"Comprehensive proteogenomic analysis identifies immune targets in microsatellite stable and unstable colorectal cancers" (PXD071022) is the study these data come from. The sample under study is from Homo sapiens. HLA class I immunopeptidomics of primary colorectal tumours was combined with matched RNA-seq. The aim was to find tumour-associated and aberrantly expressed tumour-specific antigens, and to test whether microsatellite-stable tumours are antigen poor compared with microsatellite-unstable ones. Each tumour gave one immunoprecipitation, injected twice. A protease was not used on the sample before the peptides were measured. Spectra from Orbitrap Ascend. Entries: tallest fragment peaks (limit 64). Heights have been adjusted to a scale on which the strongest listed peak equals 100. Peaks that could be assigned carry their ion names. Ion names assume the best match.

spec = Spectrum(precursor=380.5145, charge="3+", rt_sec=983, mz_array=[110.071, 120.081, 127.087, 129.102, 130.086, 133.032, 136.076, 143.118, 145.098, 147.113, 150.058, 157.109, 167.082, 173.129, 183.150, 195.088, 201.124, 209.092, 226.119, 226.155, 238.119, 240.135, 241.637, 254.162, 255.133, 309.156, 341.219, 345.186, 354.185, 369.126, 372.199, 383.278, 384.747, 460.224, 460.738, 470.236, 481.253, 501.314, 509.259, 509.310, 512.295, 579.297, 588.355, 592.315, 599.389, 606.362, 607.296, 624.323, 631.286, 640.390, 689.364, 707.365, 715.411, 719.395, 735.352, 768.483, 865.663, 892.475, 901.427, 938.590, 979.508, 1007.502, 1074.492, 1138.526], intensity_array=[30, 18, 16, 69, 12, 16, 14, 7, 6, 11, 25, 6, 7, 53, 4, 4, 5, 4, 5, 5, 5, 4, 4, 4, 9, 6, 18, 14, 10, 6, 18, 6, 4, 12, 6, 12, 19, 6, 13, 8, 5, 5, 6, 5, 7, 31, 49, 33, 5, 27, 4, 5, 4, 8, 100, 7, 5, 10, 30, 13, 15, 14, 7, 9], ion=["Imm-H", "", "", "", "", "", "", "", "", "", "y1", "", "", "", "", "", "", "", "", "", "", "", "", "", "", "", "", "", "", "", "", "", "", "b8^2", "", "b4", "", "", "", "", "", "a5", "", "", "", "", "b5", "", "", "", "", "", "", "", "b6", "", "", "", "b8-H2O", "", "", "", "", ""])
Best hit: RSPEHQPSAM [0.99]
Modifications: none
Monoisotopic mass: 1138.5189 Da
Matched intensity: 29%
Protein: Citron Rho-interacting kinase (CIT, O14578)
Protein positions: 1321-1330
Species: Homo sapiens
Observed mass: 1138.522 Da